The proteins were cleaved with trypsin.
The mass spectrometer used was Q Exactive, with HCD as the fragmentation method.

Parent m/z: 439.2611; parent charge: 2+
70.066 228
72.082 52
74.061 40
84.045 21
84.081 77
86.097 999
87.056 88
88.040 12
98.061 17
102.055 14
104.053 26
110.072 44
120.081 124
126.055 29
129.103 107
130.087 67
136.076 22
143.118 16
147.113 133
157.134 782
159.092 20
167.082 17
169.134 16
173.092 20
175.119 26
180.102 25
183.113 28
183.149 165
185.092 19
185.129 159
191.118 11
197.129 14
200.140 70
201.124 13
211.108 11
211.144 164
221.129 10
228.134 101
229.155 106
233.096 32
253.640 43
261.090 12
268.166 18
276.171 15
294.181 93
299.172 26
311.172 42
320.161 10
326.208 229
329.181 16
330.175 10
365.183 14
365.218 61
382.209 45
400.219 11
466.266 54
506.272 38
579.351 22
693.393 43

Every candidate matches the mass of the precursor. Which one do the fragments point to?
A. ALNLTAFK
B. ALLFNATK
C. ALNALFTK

A
Matched ions (b and y): 8 for A, 3 for B and 5 for C.

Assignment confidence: confident
Assignments: 74.06 = imm. T | 84.08 = imm. K-NH3 | 86.10 = imm. L/I | 87.06 = imm. N | 120.08 = imm. F | 129.10 = y1-H2O+ | 130.09 = y1-NH3+ | 147.11 = y1+ | 157.13 = a2+ | 173.09 = internal TA | 185.13 = b2+ | 200.14 = internal LN-CO | 228.13 = internal LN | 276.17 = y2-H2O+ | 294.18 = y2+ | 299.17 = b3+ | 311.17 = internal NLT-H2O | 320.16 = internal TAF | 329.18 = internal NLT | 365.22 = y3+ | 400.22 = internal NLTA | 466.27 = y4+ | 579.35 = y5+ | 693.39 = y6+